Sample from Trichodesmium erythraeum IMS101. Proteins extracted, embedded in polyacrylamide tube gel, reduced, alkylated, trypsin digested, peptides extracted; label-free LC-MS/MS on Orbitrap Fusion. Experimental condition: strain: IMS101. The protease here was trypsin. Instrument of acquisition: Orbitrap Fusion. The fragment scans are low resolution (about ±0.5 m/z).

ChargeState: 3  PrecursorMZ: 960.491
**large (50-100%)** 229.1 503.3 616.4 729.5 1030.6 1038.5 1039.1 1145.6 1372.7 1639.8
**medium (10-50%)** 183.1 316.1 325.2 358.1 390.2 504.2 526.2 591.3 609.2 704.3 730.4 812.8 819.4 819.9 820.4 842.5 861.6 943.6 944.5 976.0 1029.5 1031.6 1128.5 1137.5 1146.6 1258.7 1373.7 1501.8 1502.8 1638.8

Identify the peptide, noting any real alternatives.
LDEANM(ox)NPINIHENIDSTILILNTR (99%)

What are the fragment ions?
{"b2": 229.1, "b3": 358.1, "y3": 390.2, "y4": 503.3, "y4 M+1": 504.2, "b5-NH3": 526.2, "y5": 616.4, "y6": 729.5, "y6 M+1": 730.4, "y14^2": 819.9, "y7": 842.5, "y8": 943.6, "y18-H2O^2": 1029.5, "y9": 1030.6, "y9 M+1": 1031.6, "y18^2": 1039.1, "b10": 1128.5, "y10": 1145.6, "y10 M+1": 1146.6, "y11": 1258.7, "y12": 1372.7, "y12 M+1": 1373.7, "y13": 1501.8, "y14": 1638.8, "y14 M+1": 1639.8}

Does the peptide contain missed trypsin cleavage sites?
There are none.